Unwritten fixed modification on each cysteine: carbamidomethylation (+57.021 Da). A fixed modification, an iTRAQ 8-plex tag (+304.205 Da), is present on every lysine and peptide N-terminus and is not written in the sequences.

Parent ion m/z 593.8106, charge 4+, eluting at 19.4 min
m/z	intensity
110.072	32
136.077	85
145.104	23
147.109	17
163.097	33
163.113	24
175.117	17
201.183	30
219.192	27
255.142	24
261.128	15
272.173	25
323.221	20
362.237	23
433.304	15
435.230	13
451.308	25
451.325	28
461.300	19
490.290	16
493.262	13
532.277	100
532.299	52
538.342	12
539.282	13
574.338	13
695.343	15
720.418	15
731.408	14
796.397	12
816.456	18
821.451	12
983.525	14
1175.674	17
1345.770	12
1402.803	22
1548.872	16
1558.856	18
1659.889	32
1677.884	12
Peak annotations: 175.117 -> y1, 272.173 -> y2, 435.230 -> y3, 532.277 -> y4, 695.343 -> y5, 796.397 -> y6, 362.237 -> b1, 461.300 -> b2, 490.290 -> b6++, 1175.674 -> b8, 1345.770 -> b10, 1402.803 -> b11, 1677.884 -> b14, 255.142 -> y2-NH3, 1558.856 -> b13-H2O, 1659.889 -> b14-H2O, 433.304 -> a2, 136.077 -> immonium Y
Call: GVQYARPVLGGSSTYPYPR
ID confidence: confident
Formula: C101[13C]7H166N29[15N]O30
Monoisotopic mass: 2371.2591 Da
Mass error: -19.3 ppm
Bonds covered: 12 of 18
Source protein: Lipoxygenase (Ahy_A09g046047, A0A445BNU6)
Position in protein: 213-231
Order not fixed by the main ion series: Q3-R6, P7-V8, L9-G10

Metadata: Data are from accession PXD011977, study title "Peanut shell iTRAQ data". organism=Arachis hypogaea. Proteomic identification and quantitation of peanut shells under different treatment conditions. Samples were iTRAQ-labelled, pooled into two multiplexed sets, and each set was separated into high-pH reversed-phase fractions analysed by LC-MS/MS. Conditions of this sample: run type: fraction series; material: shell; extract: high-pH reversed-phase peptide fraction; itraq channels: mixed treatment conditions. Enzymatic digestion was performed using trypsin. Spectra from TripleTOF 5600.